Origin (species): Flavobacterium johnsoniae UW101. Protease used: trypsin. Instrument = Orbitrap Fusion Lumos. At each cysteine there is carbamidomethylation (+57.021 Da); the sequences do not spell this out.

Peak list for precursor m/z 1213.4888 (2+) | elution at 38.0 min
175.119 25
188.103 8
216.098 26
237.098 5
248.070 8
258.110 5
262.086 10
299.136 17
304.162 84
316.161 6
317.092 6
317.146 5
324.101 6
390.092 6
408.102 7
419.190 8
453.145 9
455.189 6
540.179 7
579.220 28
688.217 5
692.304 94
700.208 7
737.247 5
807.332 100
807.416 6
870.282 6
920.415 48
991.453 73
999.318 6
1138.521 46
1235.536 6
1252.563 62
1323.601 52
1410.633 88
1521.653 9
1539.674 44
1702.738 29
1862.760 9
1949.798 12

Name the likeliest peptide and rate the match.
NTTCSCYESANFAIDLCDER (0.99)

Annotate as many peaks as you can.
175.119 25 y1
188.103 8 a2
216.098 26 b2
237.098 5 ?
248.070 8 int(CS)
258.110 5 ?
262.086 10 int(TC)
299.136 17 b3-H2O
304.162 84 y2
316.161 6 ?
317.092 6 ?
317.146 5 b3
324.101 6 int(CY)
390.092 6 int(CSC-H2O)
408.102 7 int(CSC)
419.190 8 y3
453.145 9 int(CYE)
455.189 6 ?
540.179 7 int(SCYE)
579.220 28 y4
688.217 5 ?
692.304 94 y5
700.208 7 ?
737.247 5 ?
807.332 100 y6
807.416 6 ?
870.282 6 b7-NH3
920.415 48 y7
991.453 73 y8
999.318 6 b8-NH3
1138.521 46 y9
1235.536 6 y10-NH3
1252.563 62 y10
1323.601 52 y11
1410.633 88 y12
1521.653 9 y13-H2O
1539.674 44 y13
1702.738 29 y14
1862.760 9 y15
1949.798 12 y16

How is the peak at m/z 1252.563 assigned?
m/z 1252.563, ion y10, the last 10 residues (NFAIDLCDER), charge 1+.

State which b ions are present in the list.
b2 and b3.

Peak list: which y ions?
y1, y2, y3, y4, y5, y6, y7, y8, y9, y10, y11, y12, y13, y14, y15 and y16.

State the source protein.
Uncharacterized protein (Fjoh_5040, A5F9T6), residues 157 to 176.